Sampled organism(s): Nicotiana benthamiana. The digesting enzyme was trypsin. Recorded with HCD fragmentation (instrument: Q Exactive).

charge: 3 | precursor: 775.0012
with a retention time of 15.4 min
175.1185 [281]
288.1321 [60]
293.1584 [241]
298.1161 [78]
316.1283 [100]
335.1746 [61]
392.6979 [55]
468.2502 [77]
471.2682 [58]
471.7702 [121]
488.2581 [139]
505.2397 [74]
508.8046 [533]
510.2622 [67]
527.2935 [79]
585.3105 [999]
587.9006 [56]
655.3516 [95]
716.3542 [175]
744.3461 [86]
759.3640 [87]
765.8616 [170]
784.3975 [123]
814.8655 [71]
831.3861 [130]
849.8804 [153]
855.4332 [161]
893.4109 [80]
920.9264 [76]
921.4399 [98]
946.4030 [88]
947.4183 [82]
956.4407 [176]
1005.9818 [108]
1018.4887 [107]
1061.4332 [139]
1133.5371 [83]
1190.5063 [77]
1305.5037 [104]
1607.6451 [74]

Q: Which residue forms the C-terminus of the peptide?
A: Arginine, symbol R.

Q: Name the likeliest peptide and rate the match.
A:
1) KQQAAQEAYDEDDDMPGGAQR: 0.99

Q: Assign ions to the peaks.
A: 175.1185 y1; 293.1584 y6^2; 392.6979 b7^2; 488.2581 y5; 510.2622 b5-17; 527.2935 b5; 585.3105 y6; 655.3516 b6; 716.3542 y7; 784.3975 b7; 831.3861 y8; 855.4332 b8; 946.4030 y9; 1018.4887 b9; 1061.4332 y10; 1305.5037 y12; 1607.6451 b14

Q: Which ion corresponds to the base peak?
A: The peak at m/z 585.3105 is assigned to y6, which represents the last 6 residues (PGGAQR), charge 1+.

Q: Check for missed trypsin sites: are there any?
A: Missed sites: 1, after K1.

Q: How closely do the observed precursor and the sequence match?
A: Calc. m/z 775.0012, error 0.0 ppm.

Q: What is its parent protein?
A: DnaJ protein homolog isoform X1 (LOC104240669, A0A1U7XW53, Nicotiana sylvestris), residues 392 to 412; it is shared, with other genes numbering 1.